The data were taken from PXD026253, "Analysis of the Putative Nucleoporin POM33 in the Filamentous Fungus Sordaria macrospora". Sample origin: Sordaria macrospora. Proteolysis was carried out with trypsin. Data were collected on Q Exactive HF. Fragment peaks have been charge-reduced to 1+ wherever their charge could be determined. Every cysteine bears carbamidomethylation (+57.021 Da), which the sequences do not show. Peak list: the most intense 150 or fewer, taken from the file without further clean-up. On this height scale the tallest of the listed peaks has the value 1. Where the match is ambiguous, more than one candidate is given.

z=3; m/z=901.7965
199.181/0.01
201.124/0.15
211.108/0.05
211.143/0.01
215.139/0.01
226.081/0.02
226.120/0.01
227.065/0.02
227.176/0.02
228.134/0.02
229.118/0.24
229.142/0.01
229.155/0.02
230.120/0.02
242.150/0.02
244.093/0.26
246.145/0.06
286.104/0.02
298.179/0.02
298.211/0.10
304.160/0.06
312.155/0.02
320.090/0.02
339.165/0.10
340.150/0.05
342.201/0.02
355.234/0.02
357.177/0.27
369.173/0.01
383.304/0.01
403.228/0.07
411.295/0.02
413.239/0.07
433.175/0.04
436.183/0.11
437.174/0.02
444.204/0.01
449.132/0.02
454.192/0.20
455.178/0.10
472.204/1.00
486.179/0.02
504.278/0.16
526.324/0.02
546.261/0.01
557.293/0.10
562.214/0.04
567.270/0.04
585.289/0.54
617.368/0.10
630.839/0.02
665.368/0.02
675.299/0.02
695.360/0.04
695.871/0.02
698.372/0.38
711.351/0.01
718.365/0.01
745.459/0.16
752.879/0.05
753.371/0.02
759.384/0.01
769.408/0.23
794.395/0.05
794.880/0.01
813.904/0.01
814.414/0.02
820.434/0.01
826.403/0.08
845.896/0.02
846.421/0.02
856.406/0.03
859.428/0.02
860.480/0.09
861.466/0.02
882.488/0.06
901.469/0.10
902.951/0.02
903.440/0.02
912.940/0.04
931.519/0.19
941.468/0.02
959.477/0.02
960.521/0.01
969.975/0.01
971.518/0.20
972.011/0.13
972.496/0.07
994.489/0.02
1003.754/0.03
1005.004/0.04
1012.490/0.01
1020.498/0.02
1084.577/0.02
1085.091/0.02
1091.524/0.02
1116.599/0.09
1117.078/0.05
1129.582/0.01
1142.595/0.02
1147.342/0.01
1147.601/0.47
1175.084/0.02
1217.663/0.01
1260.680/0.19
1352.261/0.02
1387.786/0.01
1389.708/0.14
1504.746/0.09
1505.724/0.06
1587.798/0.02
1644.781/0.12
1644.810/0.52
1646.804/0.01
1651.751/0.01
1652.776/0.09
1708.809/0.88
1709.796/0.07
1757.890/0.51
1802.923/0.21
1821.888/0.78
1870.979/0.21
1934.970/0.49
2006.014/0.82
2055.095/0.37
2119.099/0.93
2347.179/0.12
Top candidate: [Formyl]-SLQDIIAILGM[Oxidation]DELSEADKLTVER, moderate; S[Formyl]LQDIIAILGM[Oxidation]DELSEADKLTVER, very low
The site of the modification is ambiguous.
Protein: ATP synthase subunit beta (SMACR_04164, A0A8S8ZKG8); Protein positions: 421-444; Neutral mass: 2702.368 Da
Interpreted peaks (first sequence):
- II-CO internal, 199.181
- a2, 201.124
- b2-H2O, 211.108
- LT internal, 215.139
- II internal, 227.176
- b2, 229.118
- b2 M+1, 230.120
- LQ internal, 242.150
- QD internal, 244.093
- IIA internal, 298.211
- y2, 304.160
- GM[Oxidation]D internal, 320.090
- b3-H2O, 339.165
- b3-NH3, 340.150
- DII internal, 342.201
- AILG internal, 355.234
- b3, 357.177
- y3, 403.228
- IIAI internal, 411.295
- DIIA internal, 413.239
- LGM[Oxidation]D internal, 433.175
- GM[Oxidation]DE internal, 449.132
- b4-H2O, 454.192
- b4-NH3, 455.178
- b4, 472.204
- y4, 504.278
- a5, 557.293
- b5-H2O, 567.270
- b5, 585.289
- y5, 617.368
- y11++, 630.839
- y12++, 695.360
- b6, 698.372
- y6, 745.459
- y13++, 752.879
- b7, 769.408
- y14-CH4SO++, 794.395
- y14++, 826.403
- y15-H2O++, 845.896
- y7, 860.480
- b8, 882.488
- y8, 931.519
- y17-NH3++, 959.477
- y20++, 1116.599
- y10-H2O, 1129.582
- y10, 1147.601
- y11, 1260.680
- y12, 1389.708
- y13, 1504.746
- y15-CH4SO, 1644.810
- y15, 1708.809
- y16-CH4SO, 1757.890
- y16, 1821.888
- y17-CH4SO, 1870.979
- y17, 1934.970
- y18, 2006.014
- y19-CH4SO, 2055.095
- y19, 2119.099
- y21, 2347.179